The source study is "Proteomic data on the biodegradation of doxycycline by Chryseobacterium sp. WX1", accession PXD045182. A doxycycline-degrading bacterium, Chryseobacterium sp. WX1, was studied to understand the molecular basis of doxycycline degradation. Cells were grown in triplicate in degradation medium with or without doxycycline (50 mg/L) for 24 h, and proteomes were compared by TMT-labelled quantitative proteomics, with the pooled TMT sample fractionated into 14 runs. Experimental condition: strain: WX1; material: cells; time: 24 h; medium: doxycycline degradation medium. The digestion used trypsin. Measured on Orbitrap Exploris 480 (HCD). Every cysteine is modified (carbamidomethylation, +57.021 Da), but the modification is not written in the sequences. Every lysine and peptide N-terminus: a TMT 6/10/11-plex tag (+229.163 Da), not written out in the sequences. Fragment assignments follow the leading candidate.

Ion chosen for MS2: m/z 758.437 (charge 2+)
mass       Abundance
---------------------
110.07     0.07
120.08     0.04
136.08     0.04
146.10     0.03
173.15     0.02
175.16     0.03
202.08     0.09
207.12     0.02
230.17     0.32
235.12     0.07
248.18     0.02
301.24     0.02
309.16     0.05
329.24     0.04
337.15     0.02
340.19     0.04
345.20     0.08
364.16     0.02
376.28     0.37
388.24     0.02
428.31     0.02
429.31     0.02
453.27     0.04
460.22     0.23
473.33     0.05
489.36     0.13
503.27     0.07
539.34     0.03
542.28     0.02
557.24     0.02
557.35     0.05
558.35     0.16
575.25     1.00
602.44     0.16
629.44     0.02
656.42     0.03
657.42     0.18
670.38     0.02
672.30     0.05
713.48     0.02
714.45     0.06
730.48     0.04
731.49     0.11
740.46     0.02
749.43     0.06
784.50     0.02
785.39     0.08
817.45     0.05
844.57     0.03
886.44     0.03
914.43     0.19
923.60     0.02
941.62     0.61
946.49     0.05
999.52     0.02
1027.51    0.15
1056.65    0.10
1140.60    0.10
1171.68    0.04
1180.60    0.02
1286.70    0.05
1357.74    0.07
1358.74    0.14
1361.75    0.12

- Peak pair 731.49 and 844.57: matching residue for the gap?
  The interval measures 113.08 and matches leucine or isoleucine (L/I), residue mass 113.08.

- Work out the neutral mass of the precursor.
  1514.859 Da, the result of (m/z minus 1.00728) times 2.

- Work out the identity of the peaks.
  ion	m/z
y1	376.28
y2	489.36
y3	602.44
y4	731.49
y5	844.57
y6	941.62
y7	1056.65
y8	1171.68
b1	345.20
b2	460.22
b3	575.25
b4	672.30
b5	785.39
b6	914.43
b7	1027.51
b8	1140.60
y4-H2O	713.48
y6-H2O	923.60
b3-H2O	557.24
a6	886.44
a7	999.52
p-H2O 2+	749.43
internal PIE	340.19
internal PIEL	453.27
tag ion	230.17

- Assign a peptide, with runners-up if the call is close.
  N(deam)DDPIELIK
How sure: very high